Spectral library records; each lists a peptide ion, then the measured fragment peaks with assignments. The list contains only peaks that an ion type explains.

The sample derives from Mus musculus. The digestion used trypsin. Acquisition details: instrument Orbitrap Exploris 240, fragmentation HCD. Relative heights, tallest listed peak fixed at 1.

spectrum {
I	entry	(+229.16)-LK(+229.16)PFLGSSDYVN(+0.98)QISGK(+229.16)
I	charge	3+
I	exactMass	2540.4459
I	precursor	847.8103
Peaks
- '120.079': 0.04 Imm-F
- '136.074': 0.12 Imm-Y
- '230.166': 0.43 whole tag
- '343.248': 0.09 b1+
- '350.755': 0.08 b2++
- '376.270': 0.16 y1+
- '433.291': 0.22 y2+
- '472.814': 0.15 b4++
- '520.321': 0.72 y3+
- '529.355': 0.10 b5++
- '557.865': 0.07 b6++
- '601.379': 0.14 b7++
- '633.403': 0.27 y4+
- '672.509': 0.05 a2+
- '693.398': 0.06 b9-H2O++
- '700.499': 0.21 b2+
- '702.406': 1.00 b9++
- '744.433': 0.14 y5-NH3+
- '761.460': 0.17 y5+
- '783.938': 0.21 b10++
- '833.471': 0.07 b11++
- '876.485': 0.28 y6+
- '890.980': 0.15 b12++
- '891.484': 0.22 b12++ iso1
- '944.617': 0.07 b4+
- '975.553': 0.11 y7+
- '1057.703': 0.06 b5+
- '1403.804': 0.12 b9+
- '1566.855': 0.03 b10+
}
Reliability: 0.99

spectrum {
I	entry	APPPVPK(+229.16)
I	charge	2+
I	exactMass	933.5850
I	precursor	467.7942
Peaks
- '141.100': 0.08 a2+
- '167.115': 0.03 internal-PP-CO
- '169.094': 0.11 b2+
- '169.131': 0.19 internal-PV-CO
- '195.110': 0.09 internal-PP
- '197.125': 0.07 internal-PV
- '230.167': 0.05 whole tag
- '238.151': 0.02 a3+
- '266.146': 0.10 b3+
- '363.198': 0.02 b4+
- '376.270': 0.06 y1+
- '473.321': 1.00 y2+
- '572.388': 0.07 y3+
- '669.440': 0.16 y4+
}
Reliability: 0.95

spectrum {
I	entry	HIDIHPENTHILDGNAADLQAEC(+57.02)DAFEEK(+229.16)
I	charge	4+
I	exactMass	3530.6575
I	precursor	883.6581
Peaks
- '110.070': 0.59 Imm-H
- '120.079': 0.29 Imm-F
- '133.041': 0.17 Imm-C(cam)
- '200.100': 0.07 internal-QA
- '201.084': 0.09 internal-AE
- '201.120': 0.13 internal-ID-CO
- '223.152': 0.38 a2+
- '229.115': 0.12 internal-ID
- '230.167': 0.31 whole tag
- '242.146': 0.07 internal-LQ
- '251.146': 0.32 b2+
- '276.061': 0.23 internal-C(+57.02)D
- '347.097': 0.13 internal-C(+57.02)DA
- '348.162': 0.11 b3-H2O+
- '366.172': 0.49 b3+
- '376.270': 0.55 y1+
- '451.259': 0.12 a4+
- '479.254': 0.34 b4+
- '487.300': 0.09 y2-H2O+
- '505.310': 0.86 y2+
- '512.582': 0.10 b13+++
- '529.248': 0.08 b9++
- '569.605': 0.21 b15+++
- '579.243': 0.12 internal-PENTH
- '588.316': 0.25 a5+
- '588.773': 0.08 b10-H2O++
- '593.283': 0.28 b16+++
- '597.777': 0.58 b10++
- '616.307': 0.51 b5+
- '616.343': 0.12 y3-H2O+
- '634.351': 1.00 y3+
- '654.318': 0.23 b11++
- '655.302': 0.31 b18+++
- '692.324': 0.13 internal-PENTHI
- '710.858': 0.09 b12++
- '759.360': 0.06 b21+++
- '768.371': 0.25 b13++
- '781.416': 0.87 y4+
- '796.880': 0.08 b14++
- '852.452': 0.46 y5+
- '853.901': 0.35 b15++
- '889.418': 0.27 b16++
- '916.423': 0.07 b17-NH3++
- '924.938': 0.14 b17++
- '967.478': 0.31 y6+
- '973.448': 0.10 b18-H2O++
- '973.939': 0.20 b18-NH3++
- '982.450': 0.87 b18++
- '1038.994': 0.09 b19++
- '1039.487': 0.14 b9-H2O+
- '1057.489': 0.16 b9+
- '1127.504': 0.34 y7+
- '1194.542': 0.10 b10+
- '1256.544': 0.18 y8+
- '1307.626': 0.18 b11+
- '1327.579': 0.17 y9+
}
Reliability: 0.99

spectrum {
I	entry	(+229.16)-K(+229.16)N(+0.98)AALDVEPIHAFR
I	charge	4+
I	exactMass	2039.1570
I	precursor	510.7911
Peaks
- '110.070': 0.23 Imm-H
- '112.086': 0.02 Imm-R-NH3
- '120.079': 0.08 Imm-F
- '158.090': 0.03 y1-NH3+
- '175.116': 0.13 y1+
- '181.106': 0.02 internal-HA-CO
- '209.100': 0.06 internal-HA
- '229.114': 0.01 internal-LD
- '230.167': 0.11 whole tag
- '251.146': 0.01 internal-IH
- '265.642': 0.11 y4++
- '305.156': 0.02 y2-NH3+
- '322.183': 0.04 y2+
- '351.726': 0.07 b2++
- '370.708': 0.02 y6++
- '387.243': 0.04 b3++
- '393.219': 0.11 y3+
- '422.762': 0.13 b4++
- '479.304': 0.10 b5++
- '513.249': 0.04 y4-NH3+
- '530.275': 0.23 y4+
- '536.816': 1.00 b6++
- '586.349': 0.13 b7++
- '643.357': 0.06 y5+
- '650.869': 0.13 b8++
- '723.383': 0.01 y6-NH3+
- '740.408': 0.18 y6+
- '869.450': 0.02 y7+
- '1072.624': 0.04 b6+
}
Reliability: 0.99